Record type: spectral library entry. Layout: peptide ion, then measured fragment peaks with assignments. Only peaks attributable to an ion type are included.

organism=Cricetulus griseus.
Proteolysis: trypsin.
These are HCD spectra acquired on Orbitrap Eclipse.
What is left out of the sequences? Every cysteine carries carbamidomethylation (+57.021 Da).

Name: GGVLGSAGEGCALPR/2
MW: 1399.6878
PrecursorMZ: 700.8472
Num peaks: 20
175.119 14 y1
186.123 11 a3
214.118 46 b3
216.098 6 internal GSA
240.133 7 internal LGS-H2O
258.110 6 internal AGE
258.144 7 internal LGS
272.171 31 y2
327.204 7 b4
542.293 6 b7
585.290 7 y12-H2O^2
673.342 28 y6
691.846 9 precursor-H2O^2
802.385 9 y7
859.406 59 y8
930.441 32 y9
1017.471 32 y10
1056.478 7 y11-H2O
1074.496 100 y11
1187.580 11 y12
Confidence: almost certain, 99%

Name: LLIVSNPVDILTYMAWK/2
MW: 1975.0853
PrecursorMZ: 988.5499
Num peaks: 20
197.129 8 internal PV
199.179 29 a2
215.139 7 internal LT
227.175 85 b2
316.165 7 y2-NH3
326.244 10 internal LIV
340.260 51 b3
668.856 8 y11^2
698.348 17 y5
799.396 20 y6
912.485 20 y7
1025.552 8 y8
1140.583 20 y9
1239.662 7 y10
1336.711 100 y11
1433.743 10 y12-NH3
1450.750 27 y12
1520.750 8 y13-NH3
1537.786 55 y13
1636.850 21 y14
Confidence: almost certain, 99%